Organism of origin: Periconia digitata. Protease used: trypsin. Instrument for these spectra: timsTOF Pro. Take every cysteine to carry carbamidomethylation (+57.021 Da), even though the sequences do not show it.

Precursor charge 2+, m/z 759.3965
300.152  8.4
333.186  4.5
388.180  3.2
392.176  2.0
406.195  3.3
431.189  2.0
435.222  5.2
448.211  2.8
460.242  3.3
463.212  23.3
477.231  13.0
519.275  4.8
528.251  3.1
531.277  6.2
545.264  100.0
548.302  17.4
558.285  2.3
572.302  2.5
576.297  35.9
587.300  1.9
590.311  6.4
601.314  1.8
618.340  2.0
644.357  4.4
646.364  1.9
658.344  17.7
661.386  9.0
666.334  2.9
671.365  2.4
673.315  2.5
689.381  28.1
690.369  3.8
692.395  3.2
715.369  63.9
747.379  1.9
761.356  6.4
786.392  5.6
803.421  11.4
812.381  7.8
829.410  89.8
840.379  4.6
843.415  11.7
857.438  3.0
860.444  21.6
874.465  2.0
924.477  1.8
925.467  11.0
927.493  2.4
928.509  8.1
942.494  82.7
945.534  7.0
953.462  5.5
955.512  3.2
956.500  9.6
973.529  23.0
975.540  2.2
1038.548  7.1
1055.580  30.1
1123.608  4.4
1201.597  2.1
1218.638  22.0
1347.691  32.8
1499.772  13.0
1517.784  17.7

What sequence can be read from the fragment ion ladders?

The precursor at m/z 759.3965, charge 2+, has a neutral mass of 1516.778 Da.

y ladder, starting at 19.018 for water plus a proton, read from the C-terminus:
y(n) 333.186: +314.168 = maybe K + W; order not shown
y(n) 448.211: +115.025 = D
y(n) 545.264: +97.053 = P
y(n) 658.344: +113.080 = L/I
y(n) 715.369: +57.025 = G
y(n) 829.410: +114.041 = N
y(n) 942.494: +113.084 = L/I
y(n) 1055.580: +113.086 = L/I
y(n) 1218.638: +163.058 = Y
y(n) 1347.691: +129.053 = E
Spacing between the final y ion and MH+: 170.09 = maybe A + V, or G + L/I; order not shown

b ions in order from the N-terminus, measured from a proton (1.007):
b(n) 300.152: +299.145 = maybe L/I + W; order not shown
b(n) 463.212: +163.060 = Y
b(n) 576.297: +113.085 = L/I
b(n) 689.381: +113.084 = L/I
b(n) 803.421: +114.040 = N
b(n) 860.444: +57.023 = G
b(n) 973.529: +113.085 = L/I

Result: <gap 170.09>EYLLNGLPD<gap 314.168>, incomplete where a mass is shown. L stands for leucine or isoleucine, which have the same mass.

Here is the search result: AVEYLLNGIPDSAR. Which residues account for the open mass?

170.09 = AV (calculated 170.106)
314.168 = SAR (calculated 314.170)
Its calculated mass is 1516.789 Da, and the precursor gives 1516.778.

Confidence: 99%
Assigned peaks:
mz,ion
300.152,b3
333.186,y3
392.176,int. VEY
406.195,int. EYL
431.189,y4-NH3
435.222,a4
448.211,y4
463.212,b4
519.275,int. EYLL
545.264,y5
548.302,a5
558.285,b5-H2O
576.297,b5
601.314,y11-NH3++
658.344,y6
661.386,a6
671.365,b6-H2O
689.381,b6
715.369,y7
786.392,b7-NH3
803.421,b7
812.381,y8-NH3
829.410,y8
843.415,b8-NH3
860.444,b8
924.477,y9-H2O
925.467,y9-NH3
942.494,y9
945.534,a9
955.512,b9-H2O
956.500,b9-NH3
973.529,b9
1038.548,y10-NH3
1055.580,y10
1218.638,y11
1347.691,y12
1517.784,prec